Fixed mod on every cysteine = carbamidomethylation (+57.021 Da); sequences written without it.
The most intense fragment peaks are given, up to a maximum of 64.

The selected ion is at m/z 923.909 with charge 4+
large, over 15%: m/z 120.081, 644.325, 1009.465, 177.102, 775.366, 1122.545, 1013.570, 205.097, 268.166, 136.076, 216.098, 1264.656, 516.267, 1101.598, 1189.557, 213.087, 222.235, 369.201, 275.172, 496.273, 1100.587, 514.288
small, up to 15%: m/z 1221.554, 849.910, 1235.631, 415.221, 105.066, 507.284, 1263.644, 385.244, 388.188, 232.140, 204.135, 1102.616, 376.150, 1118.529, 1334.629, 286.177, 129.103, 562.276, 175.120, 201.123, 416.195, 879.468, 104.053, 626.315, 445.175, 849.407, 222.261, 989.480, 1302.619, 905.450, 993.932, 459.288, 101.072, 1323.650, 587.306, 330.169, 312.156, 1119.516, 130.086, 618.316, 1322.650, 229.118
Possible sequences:
  FSQEELETCMINQAPGCPDYSILSFMGAFHGR [90%]
PTMs: only the fixed ones | Chemical formula: C160H238N42O51S4 | Calculated monoisotopic mass: 3691.6204 Da | Organism: Homo sapiens | Measured neutral mass: 3691.607 Da | Order not fixed by the main ion series: F1-C17, P18-Y20, S24-F25
Fragment annotation:
175.120 → y1
232.140 → y2
369.201 → y3
516.267 → y4
587.306 → y5
644.325 → y6
775.366 → y7
388.188 → y7++
1009.465 → y9
1122.545 → y10
1235.631 → y11
618.316 → y11++
1322.650 → y12
849.407 → y15++
201.123 → int(SI)
213.087 → int(PD)
216.098 → int(SQ)
376.150 → int(PDY)
101.072 → imm(Q)
104.053 → imm(M)
120.081 → imm(F)
136.076 → imm(Y)
1323.650 → y12 M+1

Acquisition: Species of origin: Homo sapiens. Sample conditions: material: liver tissue; method: LC-MS/MS, Q Exactive HF. The spectra were recorded with HCD fragmentation.